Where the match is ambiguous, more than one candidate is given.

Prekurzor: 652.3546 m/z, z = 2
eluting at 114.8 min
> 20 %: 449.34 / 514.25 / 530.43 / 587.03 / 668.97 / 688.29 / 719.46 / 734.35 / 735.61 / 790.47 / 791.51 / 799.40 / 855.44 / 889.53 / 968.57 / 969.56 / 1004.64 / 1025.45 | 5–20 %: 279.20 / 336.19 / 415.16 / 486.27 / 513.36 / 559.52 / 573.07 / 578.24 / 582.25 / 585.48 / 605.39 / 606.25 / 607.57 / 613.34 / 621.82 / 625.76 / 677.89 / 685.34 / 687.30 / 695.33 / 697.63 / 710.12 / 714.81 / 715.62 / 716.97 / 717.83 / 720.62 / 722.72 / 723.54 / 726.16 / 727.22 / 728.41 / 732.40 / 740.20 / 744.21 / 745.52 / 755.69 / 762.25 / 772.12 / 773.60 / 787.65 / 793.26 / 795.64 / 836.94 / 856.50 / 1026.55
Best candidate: DALDVANRIGFL (confidence 0.99)
Chemical formula: C58H94N16O18; Explained intensity: 43%; Bond coverage: 10 of 11; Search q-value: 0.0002; Measured neutral mass: 1302.695 Da
Peak annotations: y2 at 279.20 | y3 at 336.19 | b4 at 415.16 | y4 at 449.34 | a5 at 486.27 | b5 at 514.25 | y10++ at 559.52 | b11++ at 587.03 | y5 at 605.39 | y6 at 719.46 | y6 M+1 at 720.62 | y7 at 790.47 | y7 M+1 at 791.51 | b8 at 855.44 | b8 M+1 at 856.50 | y8 at 889.53 | b9 at 968.57 | b9 M+1 at 969.56 | y9 at 1004.64

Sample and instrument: The sample was sourced from Schizosaccharomyces pombe OY26. Conditions of this sample: strain: oy26; material: whole cell lysate; extract: in-gel digest with AspN. Proteins were digested with Asp-N. Recorded with CID fragmentation (instrument: LTQ Orbitrap Elite). MS2 resolution: low (0.5 m/z tolerance).